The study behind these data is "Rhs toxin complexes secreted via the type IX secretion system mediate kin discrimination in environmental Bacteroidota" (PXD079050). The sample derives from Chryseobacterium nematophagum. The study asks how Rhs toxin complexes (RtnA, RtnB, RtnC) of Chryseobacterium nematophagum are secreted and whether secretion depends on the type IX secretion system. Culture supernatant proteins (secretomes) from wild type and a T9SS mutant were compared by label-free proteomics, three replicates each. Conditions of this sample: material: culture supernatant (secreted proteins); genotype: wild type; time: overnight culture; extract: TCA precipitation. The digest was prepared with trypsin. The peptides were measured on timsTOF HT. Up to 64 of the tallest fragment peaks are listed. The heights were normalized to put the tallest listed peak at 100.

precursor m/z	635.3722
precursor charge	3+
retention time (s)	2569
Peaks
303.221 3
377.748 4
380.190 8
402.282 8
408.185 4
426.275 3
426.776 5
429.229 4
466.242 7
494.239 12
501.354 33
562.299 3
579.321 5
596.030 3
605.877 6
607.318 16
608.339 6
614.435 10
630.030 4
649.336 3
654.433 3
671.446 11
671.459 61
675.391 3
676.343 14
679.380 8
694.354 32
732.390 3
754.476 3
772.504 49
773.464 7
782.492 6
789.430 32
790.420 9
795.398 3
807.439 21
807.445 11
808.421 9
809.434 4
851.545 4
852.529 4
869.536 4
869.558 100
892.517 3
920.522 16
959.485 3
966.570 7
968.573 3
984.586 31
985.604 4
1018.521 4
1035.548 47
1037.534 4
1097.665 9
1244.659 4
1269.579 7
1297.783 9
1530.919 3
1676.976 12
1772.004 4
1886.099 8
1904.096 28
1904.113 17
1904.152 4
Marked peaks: 869.56 -> y8 | 671.46 -> y6 | 772.50 -> y7 | 1035.55 -> b9 | 501.35 -> y4 | 789.43 -> b7-H2O | 694.35 -> b6 | 984.59 -> y9 | 1904.10 -> p | 807.44 -> b7 | 607.32 -> b5 | 920.52 -> b8 | 676.34 -> b6-H2O | 494.24 -> b4 | 614.44 -> y5 | 1297.78 -> y12 | 790.42 -> b7-NH3 | 1097.67 -> y10 | 402.28 -> y3 | 466.24 -> a4 | 966.57 -> y9-H2O | 605.88 -> y11^2 | 579.32 -> a5 | 852.53 -> y8-NH3 | 377.75 -> y7-H2O^2 | 1018.52 -> b9-NH3 | 851.55 -> y8-H2O | 426.28 -> y8-H2O^2 | 654.43 -> y6-NH3 | 1530.92 -> y14-NH3
Ranking:
1) N[Deamidated]IQHISIIDPTGIVVKR, 55%
2) NIQ[Deamidated]HISIIDPTGIVVKR, 40%
Observed mass: 1903.095 Da